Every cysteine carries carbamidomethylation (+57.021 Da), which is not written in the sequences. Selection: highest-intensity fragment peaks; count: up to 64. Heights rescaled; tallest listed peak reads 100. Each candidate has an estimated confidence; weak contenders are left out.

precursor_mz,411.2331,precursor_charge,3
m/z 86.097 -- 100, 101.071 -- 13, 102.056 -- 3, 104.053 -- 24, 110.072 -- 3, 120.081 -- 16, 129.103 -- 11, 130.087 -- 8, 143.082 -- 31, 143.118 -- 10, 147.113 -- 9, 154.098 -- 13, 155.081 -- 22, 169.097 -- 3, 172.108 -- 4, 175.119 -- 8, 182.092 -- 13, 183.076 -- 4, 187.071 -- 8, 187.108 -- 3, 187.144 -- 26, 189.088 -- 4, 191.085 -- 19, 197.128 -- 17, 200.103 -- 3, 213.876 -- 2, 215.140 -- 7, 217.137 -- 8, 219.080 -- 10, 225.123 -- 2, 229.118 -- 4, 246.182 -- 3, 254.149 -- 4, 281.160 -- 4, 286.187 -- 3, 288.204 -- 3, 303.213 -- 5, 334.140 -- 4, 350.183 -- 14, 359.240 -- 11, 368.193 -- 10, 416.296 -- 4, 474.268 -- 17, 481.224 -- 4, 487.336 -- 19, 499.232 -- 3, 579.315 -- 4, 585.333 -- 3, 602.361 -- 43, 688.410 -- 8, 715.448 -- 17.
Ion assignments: 147.11 = y1, 303.21 = y2, 416.30 = y3, 487.34 = y4, 602.36 = y5, 715.45 = y6, 200.10 = b2, 129.10 = y1-H2O, 130.09 = y1-NH3, 286.19 = y2-NH3, 585.33 = y5-NH3, 182.09 = b2-H2O, 183.08 = b2-NH3, 281.16 = b3-H2O, 368.19 = b4-H2O, 499.23 = b5-H2O, 101.07 = a1, 172.11 = a2, 169.10 = internal-VS-H2O, 187.07 = internal-DA, 187.11 = internal-VS, 191.09 = internal-SM-CO, 219.08 = internal-SM, 229.12 = internal-ID, 86.10 = immonium L/I, 104.05 = immonium M
Hits:
  QAVSMIDAIRK, 99%
PTMs: none
Formula: C52H94N16O16S
Calculated mass: 1230.6754 Da
Precursor error: +1.6 ppm
Share of listed intensity explained: 59%
Bond coverage: 7 of 10
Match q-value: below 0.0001

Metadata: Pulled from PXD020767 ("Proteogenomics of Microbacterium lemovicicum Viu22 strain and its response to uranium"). Species: Microbacterium sp. LEw-1055. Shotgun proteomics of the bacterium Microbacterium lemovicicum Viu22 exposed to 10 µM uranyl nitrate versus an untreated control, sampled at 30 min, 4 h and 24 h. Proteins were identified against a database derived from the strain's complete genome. Sample conditions: strain: Viu22. Digestion enzyme: trypsin. Mass spectrometer used: Q Exactive HF.